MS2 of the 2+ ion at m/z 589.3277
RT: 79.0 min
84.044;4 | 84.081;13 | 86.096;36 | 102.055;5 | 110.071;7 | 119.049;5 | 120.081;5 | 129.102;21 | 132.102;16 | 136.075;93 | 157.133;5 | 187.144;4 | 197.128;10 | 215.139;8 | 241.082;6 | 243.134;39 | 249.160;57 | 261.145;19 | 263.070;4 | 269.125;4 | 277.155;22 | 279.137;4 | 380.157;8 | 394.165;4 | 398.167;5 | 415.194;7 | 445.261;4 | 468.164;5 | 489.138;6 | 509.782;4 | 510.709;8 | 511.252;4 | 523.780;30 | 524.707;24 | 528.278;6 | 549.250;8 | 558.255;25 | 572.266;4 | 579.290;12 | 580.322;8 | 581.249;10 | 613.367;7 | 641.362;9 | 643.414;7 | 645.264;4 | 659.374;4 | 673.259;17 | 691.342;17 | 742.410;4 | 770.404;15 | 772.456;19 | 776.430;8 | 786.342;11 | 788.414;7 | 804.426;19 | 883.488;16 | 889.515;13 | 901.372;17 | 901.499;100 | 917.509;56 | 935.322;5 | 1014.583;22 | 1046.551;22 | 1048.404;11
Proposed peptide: YLEERLIEL
ID confidence: 0.99
Calculated monoisotopic mass: 1176.6390 Da | Precursor error: +1.5 ppm | Explained intensity: 65% | Cleavages seen: 8 of 8 | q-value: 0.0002 | Observed mass: 1176.641 Da | Stretches of unproven order: none
Peak identities: 84.044 [immonium E-18] | 86.096 [immonium L/I] | 102.055 [immonium E] | 132.102 [y1] | 136.075 [immonium Y] | 243.134 [y2-18] | 249.160 [a2] | 261.145 [y2] | 277.155 [b2] | 415.194 [int(EER)] | 523.780 [b8^2] | 528.278 [int(LEER)] | 580.322 [p-18^2] | 643.414 [y5] | 691.342 [b5] | 772.456 [y6] | 776.430 [a6] | 804.426 [b6] | 883.488 [y7-18] | 889.515 [a7] | 901.499 [y7] | 917.509 [b7] | 1014.583 [y8] | 1046.551 [b8]

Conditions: Species: Homo sapiens. There was no protease digestion in this experiment. MS/MS on Orbitrap Fusion, fragmentation by HCD.